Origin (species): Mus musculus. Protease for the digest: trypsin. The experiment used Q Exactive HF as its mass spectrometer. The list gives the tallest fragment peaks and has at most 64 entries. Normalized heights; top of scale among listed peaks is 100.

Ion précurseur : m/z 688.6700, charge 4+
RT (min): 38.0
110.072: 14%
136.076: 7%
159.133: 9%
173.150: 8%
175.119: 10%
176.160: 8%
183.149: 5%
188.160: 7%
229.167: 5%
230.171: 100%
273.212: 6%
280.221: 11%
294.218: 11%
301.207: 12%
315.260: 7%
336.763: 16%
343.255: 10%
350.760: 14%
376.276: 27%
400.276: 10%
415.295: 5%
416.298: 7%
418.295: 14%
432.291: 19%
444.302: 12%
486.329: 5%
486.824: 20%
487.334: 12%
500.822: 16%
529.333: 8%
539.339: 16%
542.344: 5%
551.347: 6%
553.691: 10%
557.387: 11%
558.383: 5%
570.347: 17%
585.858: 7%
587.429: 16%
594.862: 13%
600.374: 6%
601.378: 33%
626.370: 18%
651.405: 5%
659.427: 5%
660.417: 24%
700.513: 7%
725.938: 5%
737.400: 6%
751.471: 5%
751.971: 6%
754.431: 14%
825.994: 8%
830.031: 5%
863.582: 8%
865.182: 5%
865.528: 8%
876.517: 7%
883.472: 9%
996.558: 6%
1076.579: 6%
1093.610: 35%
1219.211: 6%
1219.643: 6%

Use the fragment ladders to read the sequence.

The precursor ion (m/z 688.6700, charge 4+) has a neutral mass of 2750.651 Da.

y ions read from the C-terminal end; the starting point is water plus a proton (19.018):
y1 376.276: +357.258 = K(+229.16)
y2 539.339: +163.063 = Y
y3 626.370: +87.031 = S
y4 754.431: +128.061 = Q
y5 883.472: +129.041 = E
y6 996.558: +113.086 = L/I
y7 1093.610: +97.052 = P
Delta mass, final y ion to intact peptide (MH+): 1658.05 = a gap, left open

b series, N-terminal end first, starting from the mass of a proton (1.007):
b1 587.429: +586.422 = K(+229.16) with the terminal +229.16
b2 700.513: +113.084 = L/I
b3 863.582: +163.069 = Y

From b 863.582, y 1093.610 and the neutral mass: 795.47 = a gap, left open

So far the sequence reads [TMT6plex]-K[TMT6plex]LY[gap 795.47]PLEQSYK[TMT6plex], with masses in place of the unread parts. Each L may be isoleucine.

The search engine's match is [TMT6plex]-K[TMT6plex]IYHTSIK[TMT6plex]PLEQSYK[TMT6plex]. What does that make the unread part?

The gap of 795.47 is HTSIK[TMT6plex], calculated 795.481.
Peptide mass: 2750.651 Da (calculated).

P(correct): 99%
Peak labels:
* 376.276 = y1
* 539.339 = y2
* 626.370 = y3
* 754.431 = y4
* 883.472 = y5
* 996.558 = y6
* 1093.610 = y7
* 725.938 = y8++
* 825.994 = y10++
* 876.517 = y11++
* 587.429 = b1
* 294.218 = b1++
* 700.513 = b2
* 350.760 = b2++
* 863.582 = b3
* 432.291 = b3++
* 500.822 = b4++
* 551.347 = b5++
* 594.862 = b6++
* 651.405 = b7++
* 830.031 = b8++
* 553.691 = b8+++
* 737.400 = y4-NH3
* 1076.579 = y7-NH3
* 542.344 = b5-H2O++
* 585.858 = b6-H2O++
* 558.383 = internal-SIK[TMT6plex]
* 659.427 = internal-TSIK[TMT6plex]
* 110.072 = imm H
* 136.076 = imm Y
* 230.171 = intact tag